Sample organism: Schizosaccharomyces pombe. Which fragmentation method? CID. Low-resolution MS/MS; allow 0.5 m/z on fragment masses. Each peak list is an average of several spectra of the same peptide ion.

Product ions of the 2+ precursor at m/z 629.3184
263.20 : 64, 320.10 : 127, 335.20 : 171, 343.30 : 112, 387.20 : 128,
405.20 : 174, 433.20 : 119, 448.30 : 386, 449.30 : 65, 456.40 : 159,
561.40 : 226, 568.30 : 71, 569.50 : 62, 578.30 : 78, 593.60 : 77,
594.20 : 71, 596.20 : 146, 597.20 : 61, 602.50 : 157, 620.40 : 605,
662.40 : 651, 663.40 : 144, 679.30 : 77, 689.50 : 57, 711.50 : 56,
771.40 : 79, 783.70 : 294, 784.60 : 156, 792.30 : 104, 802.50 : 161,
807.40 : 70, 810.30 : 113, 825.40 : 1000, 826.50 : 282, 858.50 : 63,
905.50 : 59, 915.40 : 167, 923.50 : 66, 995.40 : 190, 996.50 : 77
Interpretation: FDGLYTLIC(cam)R, probability 99%
Formula: C57H88N14O16S; Explained intensity: 74%; Protein: Probable 26S proteasome regulatory subunit rpn3 (rpn3, O42897); Position in protein: 351-360; Taxon: Schizosaccharomyces pombe; Order taken from the database: F1-D2, C9-R10
Fragment assignments:
263.20 → b2
320.10 → b3
335.20 → y2
405.20 → a4
433.20 → b4
448.30 → y3
449.30 → y3 isotope
561.40 → y4
568.30 → a5
578.30 → b5-H2O
596.20 → b5
597.20 → b5 isotope
620.40 → precursor-H2O++
662.40 → y5
663.40 → y5 isotope
679.30 → b6-H2O
792.30 → b7-H2O
807.40 → y6-H2O
810.30 → b7
825.40 → y6
826.50 → y6 isotope
905.50 → b8-H2O
923.50 → b8
995.40 → y8
996.50 → y8 isotope